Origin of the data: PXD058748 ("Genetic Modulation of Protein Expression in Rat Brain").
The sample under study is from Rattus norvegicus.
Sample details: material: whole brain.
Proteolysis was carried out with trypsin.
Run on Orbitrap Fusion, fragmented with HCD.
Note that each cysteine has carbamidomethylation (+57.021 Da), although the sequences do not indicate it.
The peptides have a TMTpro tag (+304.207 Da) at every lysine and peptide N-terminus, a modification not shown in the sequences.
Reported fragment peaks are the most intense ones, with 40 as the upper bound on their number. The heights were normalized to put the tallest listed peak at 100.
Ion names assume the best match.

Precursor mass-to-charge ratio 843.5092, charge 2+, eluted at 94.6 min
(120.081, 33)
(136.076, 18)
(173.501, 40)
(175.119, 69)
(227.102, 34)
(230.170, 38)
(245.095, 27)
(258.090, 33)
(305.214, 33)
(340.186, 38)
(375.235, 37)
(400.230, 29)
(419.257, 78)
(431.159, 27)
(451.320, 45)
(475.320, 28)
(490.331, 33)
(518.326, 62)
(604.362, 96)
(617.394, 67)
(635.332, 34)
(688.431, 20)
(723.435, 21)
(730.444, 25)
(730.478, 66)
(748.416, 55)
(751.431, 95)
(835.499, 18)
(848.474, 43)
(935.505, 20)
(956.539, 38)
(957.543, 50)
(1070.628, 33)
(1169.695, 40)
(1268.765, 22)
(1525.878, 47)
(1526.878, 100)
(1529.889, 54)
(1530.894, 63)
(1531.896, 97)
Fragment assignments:
mz,ion
175.119,y1
375.235,y3
730.444,y6
956.539,y8
419.257,b1
518.326,b2
617.394,b3
730.478,b4
490.331,a2
340.186,internal LPE
305.214,tag ion
Top candidate: NVVLPELIELSR, almost certain, 99%
Modifications: only the fixed ones | Calculated mass: 1685.0048 Da | Precursor mass error: -0.6 ppm | Explained intensity: 30% | Cleavages seen: 7 of 11 | Protein: Protein phosphatase 4, regulatory subunit 4 (Ppp4r4, A0A8I6ADF5) | Residues: 252-263 | Organism: Rattus norvegicus | Observed mass: 1685.004 Da